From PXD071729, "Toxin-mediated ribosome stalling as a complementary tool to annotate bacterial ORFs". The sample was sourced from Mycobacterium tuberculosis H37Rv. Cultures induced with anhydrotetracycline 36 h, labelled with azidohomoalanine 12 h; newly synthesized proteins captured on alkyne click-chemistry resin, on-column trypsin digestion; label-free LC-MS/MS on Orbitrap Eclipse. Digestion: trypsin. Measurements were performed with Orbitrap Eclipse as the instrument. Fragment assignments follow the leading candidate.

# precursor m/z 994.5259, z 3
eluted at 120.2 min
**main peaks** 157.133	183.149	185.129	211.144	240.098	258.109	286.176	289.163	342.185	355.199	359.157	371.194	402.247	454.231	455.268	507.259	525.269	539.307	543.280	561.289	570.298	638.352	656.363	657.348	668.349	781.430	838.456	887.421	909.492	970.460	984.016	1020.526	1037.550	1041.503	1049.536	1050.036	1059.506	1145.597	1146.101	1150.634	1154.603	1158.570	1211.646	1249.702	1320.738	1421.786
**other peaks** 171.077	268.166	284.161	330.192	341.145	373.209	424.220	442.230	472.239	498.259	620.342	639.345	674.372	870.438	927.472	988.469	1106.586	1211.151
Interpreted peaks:
  289.16 y3
  402.25 y4
  539.31 y5
  668.35 y6
  781.43 y7
  838.46 y8
  909.49 y9
  1037.55 y10
  1150.63 y11
  1249.70 y12
  1320.74 y13
  1421.79 y14
  927.47 y18++
  984.02 y19++
  1049.54 y20++
  1154.60 y22++
  1211.15 y23++
  185.13 b2
  286.18 b3
  373.21 b4
  561.29 b6
  674.37 b7
  1020.53 y10-NH3
  1145.60 y22-H2O++
  1146.10 y22-NH3++
  268.17 b3-H2O
  355.20 b4-H2O
  442.23 b5-H2O
  543.28 b6-H2O
  656.36 b7-H2O
  157.13 a2
  183.15 int. LP-CO
  211.14 int. LP
  342.19 int. PIM
  371.19 int. AGLE
  455.27 int. LPIM
  570.30 int. PIMLD
  1050.04 y20++ isotope
  1211.65 y23++ isotope
First choice: LATSSTLPIMLDSTETAVLQAGLEHLGGR - confident, 99%
Mods: none; Formula: C128H217N35O44S; Calculated mass: 2980.5539 Da; Intensity explained: 78%; Cleavages seen: 20 of 28; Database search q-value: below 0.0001; Protein match: Methionine synthase (metH, O33259); Measured neutral mass: 2980.556 Da